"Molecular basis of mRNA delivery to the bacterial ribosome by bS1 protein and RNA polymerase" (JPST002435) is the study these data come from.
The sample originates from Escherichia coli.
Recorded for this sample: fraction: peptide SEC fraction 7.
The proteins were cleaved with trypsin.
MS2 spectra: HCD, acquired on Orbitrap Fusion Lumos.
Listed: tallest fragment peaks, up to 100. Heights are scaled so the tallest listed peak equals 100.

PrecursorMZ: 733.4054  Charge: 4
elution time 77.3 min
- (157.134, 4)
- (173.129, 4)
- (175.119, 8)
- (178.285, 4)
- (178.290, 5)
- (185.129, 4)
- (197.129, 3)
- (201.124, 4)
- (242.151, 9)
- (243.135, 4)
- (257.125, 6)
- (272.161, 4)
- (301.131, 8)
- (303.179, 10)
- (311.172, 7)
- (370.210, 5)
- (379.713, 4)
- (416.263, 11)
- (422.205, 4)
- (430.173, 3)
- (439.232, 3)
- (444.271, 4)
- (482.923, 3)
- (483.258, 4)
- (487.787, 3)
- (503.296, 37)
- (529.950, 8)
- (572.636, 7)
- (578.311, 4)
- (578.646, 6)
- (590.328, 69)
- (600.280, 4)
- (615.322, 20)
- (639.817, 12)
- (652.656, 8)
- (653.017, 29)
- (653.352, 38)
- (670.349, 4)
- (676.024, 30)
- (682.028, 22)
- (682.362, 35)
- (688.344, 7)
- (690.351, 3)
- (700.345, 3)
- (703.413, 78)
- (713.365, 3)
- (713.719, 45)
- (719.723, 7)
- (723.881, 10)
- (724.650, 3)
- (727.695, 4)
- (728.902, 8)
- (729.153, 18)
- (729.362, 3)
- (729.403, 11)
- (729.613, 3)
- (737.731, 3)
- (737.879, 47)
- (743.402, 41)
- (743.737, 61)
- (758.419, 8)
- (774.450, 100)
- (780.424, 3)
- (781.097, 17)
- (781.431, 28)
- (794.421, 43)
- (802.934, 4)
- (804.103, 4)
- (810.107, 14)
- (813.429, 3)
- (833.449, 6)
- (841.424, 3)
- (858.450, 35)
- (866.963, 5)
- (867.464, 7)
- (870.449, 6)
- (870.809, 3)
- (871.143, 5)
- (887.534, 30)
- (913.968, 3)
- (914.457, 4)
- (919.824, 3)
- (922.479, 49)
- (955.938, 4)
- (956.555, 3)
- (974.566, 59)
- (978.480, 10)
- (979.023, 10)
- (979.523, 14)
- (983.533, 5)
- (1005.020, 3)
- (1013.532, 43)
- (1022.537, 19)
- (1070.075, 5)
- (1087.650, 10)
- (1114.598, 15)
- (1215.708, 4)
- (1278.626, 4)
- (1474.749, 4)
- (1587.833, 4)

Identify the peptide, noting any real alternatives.
YHEAVLQSVHNPVLQQLSIAISSLQR - 0.99

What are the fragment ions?
* 175.119 = y1
* 303.179 = y2
* 416.263 = y3
* 503.296 = y4
* 590.328 = y5
* 703.413 = y6
* 774.450 = y7
* 887.534 = y8
* 444.271 = y8^2
* 974.566 = y9
* 487.787 = y9^2
* 1087.650 = y10
* 1215.708 = y11
* 301.131 = b2
* 430.173 = b3
* 600.280 = b5
* 713.365 = b6
* 841.424 = b7
* 1278.626 = b11
* 639.817 = b11^2
* 688.344 = b12^2
* 1474.749 = b13
* 737.879 = b13^2
* 1587.833 = b14
* 794.421 = b14^2
* 529.950 = b14^3
* 858.450 = b15^2
* 572.636 = b15^3
* 922.479 = b16^2
* 615.322 = b16^3
* 979.023 = b17^2
* 653.017 = b17^3
* 1022.537 = b18^2
* 682.028 = b18^3
* 719.723 = b19^3
* 1114.598 = b20^2
* 743.402 = b20^3
* 781.097 = b21^3
* 810.107 = b22^3
* 956.555 = y9-H2O
* 729.362 = b13-NH3^2
* 913.968 = b16-NH3^2
* 1013.532 = b18-H2O^2
* 1070.075 = b19-H2O^2
* 813.429 = a7
* 728.902 = parent-H2O^4
* 729.153 = parent-NH3^4
* 157.134 = int. IA-CO
* 173.129 = int. LS-CO
* 185.129 = int. IA
* 197.129 = int. PV
* 201.124 = int. LS
* 242.151 = int. LQ
* 257.125 = int. QQ
* 272.161 = int. SIA
* 311.172 = int. NPV
* 370.210 = int. LQQ
* 653.352 = b17^3 isotope
* 682.362 = b18^3 isotope
* 729.403 = parent-NH3^4 isotope
* 743.737 = b20^3 isotope
* 781.431 = b21^3 isotope
* 979.523 = b17^2 isotope

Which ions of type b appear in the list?
b2, b3, b5, b6, b7, b11, b12, b13, b14, b15, b16, b17, b18, b19, b20, b21 and b22.

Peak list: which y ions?
y1, y2, y3, y4, y5, y6, y7, y8, y9, y10 and y11.